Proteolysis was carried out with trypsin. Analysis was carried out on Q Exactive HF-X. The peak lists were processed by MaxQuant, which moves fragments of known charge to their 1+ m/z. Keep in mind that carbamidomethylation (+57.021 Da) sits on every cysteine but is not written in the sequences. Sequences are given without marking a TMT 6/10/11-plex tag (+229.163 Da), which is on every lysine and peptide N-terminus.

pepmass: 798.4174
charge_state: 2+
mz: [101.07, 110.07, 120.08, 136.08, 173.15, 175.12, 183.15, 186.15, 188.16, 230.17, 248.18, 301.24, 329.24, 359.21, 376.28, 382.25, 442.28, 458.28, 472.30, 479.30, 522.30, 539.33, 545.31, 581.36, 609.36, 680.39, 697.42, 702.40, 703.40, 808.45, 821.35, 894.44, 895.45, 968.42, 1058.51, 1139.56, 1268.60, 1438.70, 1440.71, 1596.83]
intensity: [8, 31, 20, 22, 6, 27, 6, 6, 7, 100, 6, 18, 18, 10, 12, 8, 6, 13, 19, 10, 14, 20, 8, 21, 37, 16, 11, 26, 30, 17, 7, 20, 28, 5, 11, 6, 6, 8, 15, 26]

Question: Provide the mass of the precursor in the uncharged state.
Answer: 1594.820 Da. Working: subtract the proton mass 1.00728 from the m/z, then multiply by 2.

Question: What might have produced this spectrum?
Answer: VESFSDYPPLGR
Confidence in the match: 99%

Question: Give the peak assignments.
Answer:
  175.12 y1 +R
  442.28 y4 +PLG
  539.33 y5 +P
  702.40 y6 +Y
  329.24 b1 +V
  458.28 b2 +E
  545.31 b3 +S
  894.44 b6 +FSD
  522.30 y5-17
  301.24 a1
  120.08 imm(F)
  136.08 imm(Y)
  230.17 tag ion

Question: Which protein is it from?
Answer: Elongation factor 1-alpha 1 (EEF1A1, P68104), residues 412 to 423 (shared; other genes: 1).

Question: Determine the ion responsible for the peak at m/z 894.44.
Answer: At m/z 894.44: b6, corresponding to the first 6 residues (VESFSD), charge 1+.

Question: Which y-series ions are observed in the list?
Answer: y1, y4, y5 and y6.

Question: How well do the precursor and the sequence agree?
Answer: The theoretical m/z is 798.4170, which gives an error of +0.5 ppm.